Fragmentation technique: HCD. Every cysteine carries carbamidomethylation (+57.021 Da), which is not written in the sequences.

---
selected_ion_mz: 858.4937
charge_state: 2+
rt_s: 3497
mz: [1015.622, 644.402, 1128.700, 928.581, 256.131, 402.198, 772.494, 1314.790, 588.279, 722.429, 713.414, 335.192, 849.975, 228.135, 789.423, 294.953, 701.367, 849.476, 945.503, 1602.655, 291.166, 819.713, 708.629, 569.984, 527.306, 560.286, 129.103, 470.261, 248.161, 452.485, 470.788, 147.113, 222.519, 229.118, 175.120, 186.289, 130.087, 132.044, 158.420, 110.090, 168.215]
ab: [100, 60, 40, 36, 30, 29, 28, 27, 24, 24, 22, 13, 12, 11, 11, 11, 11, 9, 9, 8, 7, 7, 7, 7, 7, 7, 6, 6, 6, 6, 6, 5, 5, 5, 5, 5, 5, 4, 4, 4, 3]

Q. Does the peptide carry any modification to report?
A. No, nothing to report.

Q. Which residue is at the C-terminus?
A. Lysine (K)

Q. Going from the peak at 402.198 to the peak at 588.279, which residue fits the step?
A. The difference is 186.081, which corresponds to tryptophan (W), residue mass 186.079.

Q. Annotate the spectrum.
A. y1 = 147.113; y2 = 248.161; y3 = 335.192; y6 = 644.402; y7 = 772.494; y9 = 928.581; y10 = 1015.622; y11 = 1128.700; y12 = 1314.790; b4 = 402.198; b5 = 588.279; b6 = 701.367; y1-18 = 129.103; y1-17 = 130.087; y13-17^2 = 713.414; b3-18 = 256.131; a5 = 560.286; prec-18^2 = 849.476; prec-17^2 = 849.975; internal VQ = 228.135

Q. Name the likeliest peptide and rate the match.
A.
1. SSVQWLSGVKPVLSTK | 99%

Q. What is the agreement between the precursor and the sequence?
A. That is an error of +6.5 ppm, since the calculated m/z is 858.4882.